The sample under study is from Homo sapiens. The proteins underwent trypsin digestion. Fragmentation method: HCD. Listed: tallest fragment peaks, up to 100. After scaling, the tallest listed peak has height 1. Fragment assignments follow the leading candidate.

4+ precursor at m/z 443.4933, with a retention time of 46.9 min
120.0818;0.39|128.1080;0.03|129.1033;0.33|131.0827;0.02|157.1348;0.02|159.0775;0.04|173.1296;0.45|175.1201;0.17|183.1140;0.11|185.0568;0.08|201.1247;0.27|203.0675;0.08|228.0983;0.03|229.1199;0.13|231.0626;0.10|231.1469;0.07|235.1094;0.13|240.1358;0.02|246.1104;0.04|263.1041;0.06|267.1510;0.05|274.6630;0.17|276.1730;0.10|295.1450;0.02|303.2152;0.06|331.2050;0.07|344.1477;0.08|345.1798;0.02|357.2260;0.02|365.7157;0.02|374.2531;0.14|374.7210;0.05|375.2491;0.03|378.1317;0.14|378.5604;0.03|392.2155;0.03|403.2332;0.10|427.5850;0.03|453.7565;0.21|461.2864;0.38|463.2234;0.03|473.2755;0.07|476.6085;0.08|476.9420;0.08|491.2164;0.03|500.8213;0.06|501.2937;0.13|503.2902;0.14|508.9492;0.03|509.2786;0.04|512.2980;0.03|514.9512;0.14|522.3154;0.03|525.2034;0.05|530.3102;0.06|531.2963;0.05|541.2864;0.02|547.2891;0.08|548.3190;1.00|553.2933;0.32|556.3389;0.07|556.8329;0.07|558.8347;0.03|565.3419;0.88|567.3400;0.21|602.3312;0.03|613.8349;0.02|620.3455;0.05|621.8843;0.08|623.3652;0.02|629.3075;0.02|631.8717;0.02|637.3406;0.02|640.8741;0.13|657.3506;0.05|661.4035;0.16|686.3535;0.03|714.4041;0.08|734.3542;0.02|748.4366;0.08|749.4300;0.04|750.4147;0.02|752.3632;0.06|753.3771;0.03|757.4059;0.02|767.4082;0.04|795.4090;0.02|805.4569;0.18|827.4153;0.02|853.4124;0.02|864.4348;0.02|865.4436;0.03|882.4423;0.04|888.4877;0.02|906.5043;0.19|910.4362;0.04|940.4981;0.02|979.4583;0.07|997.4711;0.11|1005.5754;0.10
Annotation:
y5 548.3190
Imm-F 120.0818
y4 461.2864
y15³⁺ 553.2933
a2 201.1247
y11²⁺ 567.3400
y9²⁺ 453.7565
y9 906.5043
y8 805.4569
y5²⁺ 274.6630
y1 175.1201
y6 661.4035
y10²⁺ 503.2902
y3 374.2531
int DDF 378.1317
y14³⁺ 514.9512
int DF-CO 235.1094
y12²⁺ 640.8741
b2 229.1199
y8²⁺ 403.2332
int DD 231.0626
y10 1005.5754
int FK 276.1730
y13³⁺ 476.6085
y13³⁺ isotope 476.9420
y13²⁺ 714.4041
y7 748.4366
int DD-CO 203.0675
b3 344.1477
y6²⁺ 331.2050
y4²⁺ 231.1469
int DF 263.1041
y2 303.2152
y5-H2O 530.3102
y5-NH3 531.2963
y7²⁺ 374.7210
int DDFF 525.2034
int FF-CO 267.1510
int TG 159.0775
int TGS 246.1104
b4 491.2164
a4 463.2234
y12³⁺ 427.5850
int TGS-H2O 228.0983
y11³⁺ 378.5604
b7 865.4436
int VTGS 345.1798
y7-H2O²⁺ 365.7157
y12-H2O²⁺ 631.8717
int TG-CO 131.0827
y3-NH3 357.2260
int FF 295.1450
y9-H2O 888.4877
Sequences that fit:
1. LDDFFKVTGSLSSAKR (firm)
Formula: C79H127N21O25
Monoisotopic mass: 1769.9312 Da
Precursor error: +7.3 ppm
Intensity explained: 64%
Neutral mass: 1769.944 Da